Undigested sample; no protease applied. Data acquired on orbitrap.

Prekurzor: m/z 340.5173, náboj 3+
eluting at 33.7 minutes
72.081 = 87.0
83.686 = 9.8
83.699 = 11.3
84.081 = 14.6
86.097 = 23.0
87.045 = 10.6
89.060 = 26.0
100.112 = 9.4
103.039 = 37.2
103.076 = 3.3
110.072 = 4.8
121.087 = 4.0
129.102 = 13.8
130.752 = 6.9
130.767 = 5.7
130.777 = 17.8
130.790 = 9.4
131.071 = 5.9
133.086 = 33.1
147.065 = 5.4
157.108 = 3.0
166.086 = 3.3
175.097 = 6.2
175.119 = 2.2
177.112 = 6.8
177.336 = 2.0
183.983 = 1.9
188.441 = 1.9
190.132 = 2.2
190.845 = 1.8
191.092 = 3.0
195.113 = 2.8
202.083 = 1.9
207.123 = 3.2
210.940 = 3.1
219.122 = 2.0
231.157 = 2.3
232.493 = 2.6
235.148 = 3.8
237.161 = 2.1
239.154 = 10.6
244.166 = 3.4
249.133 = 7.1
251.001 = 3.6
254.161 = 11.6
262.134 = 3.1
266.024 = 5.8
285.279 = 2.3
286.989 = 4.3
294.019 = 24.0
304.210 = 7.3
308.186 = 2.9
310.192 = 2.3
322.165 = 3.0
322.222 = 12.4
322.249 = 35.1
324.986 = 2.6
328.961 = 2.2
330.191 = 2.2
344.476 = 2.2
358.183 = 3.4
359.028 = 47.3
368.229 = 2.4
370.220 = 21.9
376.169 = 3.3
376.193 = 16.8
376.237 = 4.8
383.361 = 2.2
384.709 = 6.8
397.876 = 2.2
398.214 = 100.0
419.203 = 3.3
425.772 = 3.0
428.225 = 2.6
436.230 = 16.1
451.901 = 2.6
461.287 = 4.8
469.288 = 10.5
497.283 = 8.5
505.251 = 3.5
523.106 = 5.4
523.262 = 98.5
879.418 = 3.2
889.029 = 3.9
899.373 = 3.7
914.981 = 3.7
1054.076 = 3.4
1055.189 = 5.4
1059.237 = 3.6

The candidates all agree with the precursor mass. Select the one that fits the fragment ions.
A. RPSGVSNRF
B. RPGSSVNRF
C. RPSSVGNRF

Answer: A
The b and y ions that match come to 7 for A, 4 for B and 4 for C.

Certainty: 99%
Fragment annotation:
166.086	y1
436.230	y3
523.262	y4
262.134	y4++
254.161	b2
398.214	b4
497.283	b5
419.203	y3-NH3
505.251	y4-H2O
370.220	a4
469.288	a5
358.183	internal-SNR
72.081	V immonium